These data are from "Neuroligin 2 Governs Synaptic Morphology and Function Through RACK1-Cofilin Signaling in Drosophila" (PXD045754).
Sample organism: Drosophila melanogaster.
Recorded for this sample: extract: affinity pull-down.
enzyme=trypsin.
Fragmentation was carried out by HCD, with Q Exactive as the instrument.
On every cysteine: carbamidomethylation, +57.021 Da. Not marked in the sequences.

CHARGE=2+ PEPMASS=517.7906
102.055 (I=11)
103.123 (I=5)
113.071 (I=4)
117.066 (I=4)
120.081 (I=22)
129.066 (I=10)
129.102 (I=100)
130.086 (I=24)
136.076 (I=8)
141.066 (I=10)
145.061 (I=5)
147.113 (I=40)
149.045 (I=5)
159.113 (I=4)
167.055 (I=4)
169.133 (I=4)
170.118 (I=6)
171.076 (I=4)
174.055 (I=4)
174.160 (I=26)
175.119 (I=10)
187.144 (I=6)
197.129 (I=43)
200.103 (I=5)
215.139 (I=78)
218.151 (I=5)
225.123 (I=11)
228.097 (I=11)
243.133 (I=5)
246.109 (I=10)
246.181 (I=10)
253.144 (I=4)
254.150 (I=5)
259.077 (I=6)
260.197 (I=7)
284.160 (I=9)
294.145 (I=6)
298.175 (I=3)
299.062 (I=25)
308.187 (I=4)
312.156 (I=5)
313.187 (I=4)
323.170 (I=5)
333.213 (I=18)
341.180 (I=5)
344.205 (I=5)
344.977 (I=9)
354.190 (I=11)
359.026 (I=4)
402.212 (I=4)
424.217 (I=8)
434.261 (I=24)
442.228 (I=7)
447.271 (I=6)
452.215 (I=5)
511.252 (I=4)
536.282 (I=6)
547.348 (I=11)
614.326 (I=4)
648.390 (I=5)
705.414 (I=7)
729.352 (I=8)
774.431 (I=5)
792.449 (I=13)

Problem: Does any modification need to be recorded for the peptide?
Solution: No.

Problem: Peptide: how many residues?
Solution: Its length is 10 residues.

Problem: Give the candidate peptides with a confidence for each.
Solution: ELSGTLTSVK
Reliability: 99%

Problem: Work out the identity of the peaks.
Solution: 102.06 [a1], 129.10 [y1-H2O], 130.09 [y1-NH3], 147.11 [y1], 215.14 [a2], 225.12 [b2-H2O], 228.10 [internal SGT-H2O], 243.13 [b2], 246.11 [internal SGT], 246.18 [y2], 312.16 [b3-H2O], 333.21 [y3], 344.21 [y7-H2O^2], 434.26 [y4], 547.35 [y5], 648.39 [y6], 705.41 [y7], 774.43 [y8-H2O], 792.45 [y8]

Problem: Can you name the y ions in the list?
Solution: y1, y2, y3, y4, y5, y6, y7 and y8.